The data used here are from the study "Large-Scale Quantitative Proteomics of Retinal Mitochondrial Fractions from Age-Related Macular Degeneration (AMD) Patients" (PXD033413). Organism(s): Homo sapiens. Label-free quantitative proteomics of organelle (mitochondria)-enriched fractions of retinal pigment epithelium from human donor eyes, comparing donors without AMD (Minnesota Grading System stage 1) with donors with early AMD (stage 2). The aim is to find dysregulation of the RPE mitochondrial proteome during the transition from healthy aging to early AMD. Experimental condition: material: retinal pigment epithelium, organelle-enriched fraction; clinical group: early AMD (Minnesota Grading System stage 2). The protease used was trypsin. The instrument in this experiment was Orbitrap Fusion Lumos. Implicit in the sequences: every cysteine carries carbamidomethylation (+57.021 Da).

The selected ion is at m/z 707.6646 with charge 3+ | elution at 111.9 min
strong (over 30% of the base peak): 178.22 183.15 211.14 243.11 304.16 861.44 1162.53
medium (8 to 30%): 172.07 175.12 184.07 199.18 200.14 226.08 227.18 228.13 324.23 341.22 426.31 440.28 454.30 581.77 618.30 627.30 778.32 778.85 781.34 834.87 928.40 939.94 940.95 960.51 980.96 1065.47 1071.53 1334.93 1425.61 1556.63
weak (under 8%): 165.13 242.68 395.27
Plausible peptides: {"NGAPIIMS(+27.99)FPHFYQADER": 0.85, "anything else": 0.15}
Modifications: formylation on S8
Molecular formula: C96H137N25O28S
Monoisotopic mass: 2119.9786 Da
Precursor error: -3.1 ppm
Matched intensity: 55%
Bond coverage: 10 of 17
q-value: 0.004
Source protein: Lysosome membrane protein 2 (SCARB2, Q14108)
Matched peaks:
b2+	172.07
y1+	175.12
int PI-CO	183.15
int II-CO	199.18
int PI	211.14
b3-NH3+	226.08
int II	227.18
b3+	243.11
y2+	304.16
int PII	324.23
int APII	395.27
y9++	581.77
y12++	778.32
y6+	781.34
y13++	834.87
y7+	928.40
y15++	939.94
y8+	1065.47
y9+	1162.53